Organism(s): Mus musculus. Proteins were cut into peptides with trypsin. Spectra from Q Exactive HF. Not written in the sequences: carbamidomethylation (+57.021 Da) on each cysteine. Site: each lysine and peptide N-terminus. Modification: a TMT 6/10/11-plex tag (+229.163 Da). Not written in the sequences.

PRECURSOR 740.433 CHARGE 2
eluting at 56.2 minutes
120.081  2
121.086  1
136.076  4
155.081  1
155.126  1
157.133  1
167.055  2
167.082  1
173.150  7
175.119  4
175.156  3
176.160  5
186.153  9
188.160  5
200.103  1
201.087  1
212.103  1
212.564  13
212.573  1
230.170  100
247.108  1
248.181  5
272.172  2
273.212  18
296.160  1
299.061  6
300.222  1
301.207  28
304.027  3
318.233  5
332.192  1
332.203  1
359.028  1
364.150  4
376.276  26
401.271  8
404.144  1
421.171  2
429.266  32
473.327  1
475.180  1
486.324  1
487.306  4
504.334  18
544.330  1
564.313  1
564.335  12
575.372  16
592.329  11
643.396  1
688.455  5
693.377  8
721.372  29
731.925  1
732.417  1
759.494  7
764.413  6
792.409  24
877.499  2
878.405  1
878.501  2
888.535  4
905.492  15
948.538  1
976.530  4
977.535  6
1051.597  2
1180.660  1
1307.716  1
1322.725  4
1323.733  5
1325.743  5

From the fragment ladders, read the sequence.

The precursor m/z of 740.433 at charge 2+ translates to a neutral mass of 1478.851 Da.

The y ladder begins at 19.018 (water plus a proton) and is read from the C-terminus:
y1 376.276: +357.258 = K(+229.16)
y2 504.334: +128.058 = Q
y3 575.372: +71.038 = A
y4 688.455: +113.083 = L/I
y5 759.494: +71.039 = A
y6 888.535: +129.041 = E
y7 1051.597: +163.062 = Y
Taking the last y ion from MH+ leaves 428.26 = possibly A + Q, after taking off the terminal +229.16

b ladder, read from the N-terminal end, beginning with a proton (1.007):
b1 301.207: +300.200 = A with the terminal +229.16
b2 429.266: +128.059 = Q
b3 592.329: +163.063 = Y
b4 721.372: +129.043 = E
b5 792.409: +71.037 = A
b6 905.492: +113.083 = L/I
b7 976.530: +71.038 = A
From the end of the b ladder to the whole peptide (MH+, less water): 485.32 = possibly K(+229.16) + Q

The matched sequence, AQYEALAQK, has a theoretical mass of 1478.850 Da. The mass differences alone cannot distinguish L from I.

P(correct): 99%
Assignments:
ion	m/z
cleaved tag	230.17
b2	429.27
b4	721.37
b1	301.21
y1	376.28
b5	792.41
a1	273.21
y2	504.33
y3	575.37
b6	905.49
a3	564.34
b3	592.33
a2	401.27
a4	693.38
y5	759.49
a5	764.41
y4	688.46
y2-NH3	487.31
internal-YEA	364.15
imm. Y	136.08
b7	976.53
y6	888.54
y7	1051.60
internal-QYE	421.17
a6+i	878.50
a6	877.50
internal-AQ	200.10
parent-NH3²⁺	731.93
internal-EA	201.09
a7	948.54
y2-H2O	486.32